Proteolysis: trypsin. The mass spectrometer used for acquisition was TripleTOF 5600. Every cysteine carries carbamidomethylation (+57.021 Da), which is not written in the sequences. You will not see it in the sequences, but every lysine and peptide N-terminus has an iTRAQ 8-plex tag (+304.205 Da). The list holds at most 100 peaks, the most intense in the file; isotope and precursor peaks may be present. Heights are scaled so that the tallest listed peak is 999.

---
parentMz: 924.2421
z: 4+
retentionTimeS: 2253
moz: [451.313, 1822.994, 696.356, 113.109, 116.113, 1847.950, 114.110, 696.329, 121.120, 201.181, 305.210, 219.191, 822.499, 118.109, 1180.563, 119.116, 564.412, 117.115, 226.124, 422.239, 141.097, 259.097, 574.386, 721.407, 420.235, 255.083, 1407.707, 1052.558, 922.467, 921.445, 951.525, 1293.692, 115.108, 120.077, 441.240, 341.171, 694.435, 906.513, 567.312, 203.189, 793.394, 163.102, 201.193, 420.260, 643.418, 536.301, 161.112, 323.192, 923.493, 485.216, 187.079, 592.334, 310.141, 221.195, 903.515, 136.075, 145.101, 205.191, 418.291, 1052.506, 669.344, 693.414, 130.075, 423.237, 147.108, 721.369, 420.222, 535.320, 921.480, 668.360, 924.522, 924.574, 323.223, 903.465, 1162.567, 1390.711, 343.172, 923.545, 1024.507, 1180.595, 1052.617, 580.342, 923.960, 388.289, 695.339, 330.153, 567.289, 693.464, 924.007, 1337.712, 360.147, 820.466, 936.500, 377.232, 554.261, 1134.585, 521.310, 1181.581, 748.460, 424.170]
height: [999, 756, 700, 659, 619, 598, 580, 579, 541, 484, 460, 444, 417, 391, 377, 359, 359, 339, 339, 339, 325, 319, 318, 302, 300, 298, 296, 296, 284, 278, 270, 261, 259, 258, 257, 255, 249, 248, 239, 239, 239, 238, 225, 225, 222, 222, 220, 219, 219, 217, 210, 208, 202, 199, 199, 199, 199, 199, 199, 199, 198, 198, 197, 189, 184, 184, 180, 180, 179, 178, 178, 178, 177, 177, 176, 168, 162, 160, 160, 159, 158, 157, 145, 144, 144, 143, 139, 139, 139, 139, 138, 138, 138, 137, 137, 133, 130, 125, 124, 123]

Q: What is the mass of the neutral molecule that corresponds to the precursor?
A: Using (m/z − 1.00728) × 4, the mass is 3692.939 Da.

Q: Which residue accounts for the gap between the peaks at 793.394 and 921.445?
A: The spacing comes out at 128.051. That corresponds to glutamine (Q), residue mass 128.059.

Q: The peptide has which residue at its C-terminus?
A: That is lysine (K).

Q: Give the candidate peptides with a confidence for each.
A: DFEPQMQPLKPPVQLGEVTEEELK - very high, 99%

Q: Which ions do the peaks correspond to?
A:
- reporter ion, 113.109
- reporter ion, 114.110
- reporter ion, 115.108
- reporter ion, 116.113
- reporter ion, 117.115
- reporter ion, 118.109
- reporter ion, 119.116
- reporter ion, 121.120
- whole tag, 305.210
- b1, 420.235
- int(PPVQ), 422.239
- int(PPVQ) isotope, 423.237
- y1, 451.313
- int(PQMQ), 485.216
- int(PPVQL), 535.320
- y2, 564.412
- b2, 567.312
- a3, 668.360
- y9^2+, 669.344
- y3, 693.464
- b3, 696.356
- b4, 793.394
- y4, 822.499
- b5-H2O, 903.465
- b5, 921.445
- y14^2+, 936.500
- y5, 951.525
- a6, 1024.507
- b6, 1052.506
- y6, 1052.558
- y7-NH3, 1134.585
- b7-H2O, 1162.567
- b7, 1180.563
- b7 isotope, 1181.581
- y9, 1337.712
- b9, 1390.711
- b10, 1822.994

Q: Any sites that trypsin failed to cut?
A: Zero missed sites.